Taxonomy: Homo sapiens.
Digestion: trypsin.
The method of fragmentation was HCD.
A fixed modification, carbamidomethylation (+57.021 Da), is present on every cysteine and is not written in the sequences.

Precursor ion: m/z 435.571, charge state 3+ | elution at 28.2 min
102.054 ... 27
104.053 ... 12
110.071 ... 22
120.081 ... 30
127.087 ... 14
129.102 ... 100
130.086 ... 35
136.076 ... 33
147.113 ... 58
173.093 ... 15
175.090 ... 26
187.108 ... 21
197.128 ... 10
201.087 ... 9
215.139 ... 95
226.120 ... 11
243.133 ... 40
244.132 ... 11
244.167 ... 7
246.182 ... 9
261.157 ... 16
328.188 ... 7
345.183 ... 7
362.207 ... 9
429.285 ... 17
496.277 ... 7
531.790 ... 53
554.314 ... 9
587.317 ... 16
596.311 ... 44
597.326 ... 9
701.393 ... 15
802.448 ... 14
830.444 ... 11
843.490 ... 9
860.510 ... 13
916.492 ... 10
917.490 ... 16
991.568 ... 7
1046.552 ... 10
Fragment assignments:
mz,ion
147.113,y1 +K
261.157,y2 +N
362.207,y3 +T
860.510,y7
496.277,y8++ +M
531.790,y9++ +A
596.311,y10++ +E
243.133,b2 +LE
129.102,y1-H2O
130.086,y1-NH3
244.132,y2-NH3
345.183,y3-NH3
173.093,y3-NH3++
587.317,y10-H2O++
215.139,a2
201.087,internal EA
102.054,immonium E
104.053,immonium M
Call: LEAMTRLQTNK
Assignment confidence: 0.99
PTMs: none
Formula: C54H97N17O18S
Calculated monoisotopic mass: 1303.6918 Da
Bond coverage: 7 of 10
Source protein: GA-binding protein subunit beta-1 (GABPB1, Q06547)
Position in protein: 382-392
Protein's organism: Homo sapiens
Precursor neutral mass: 1303.691 Da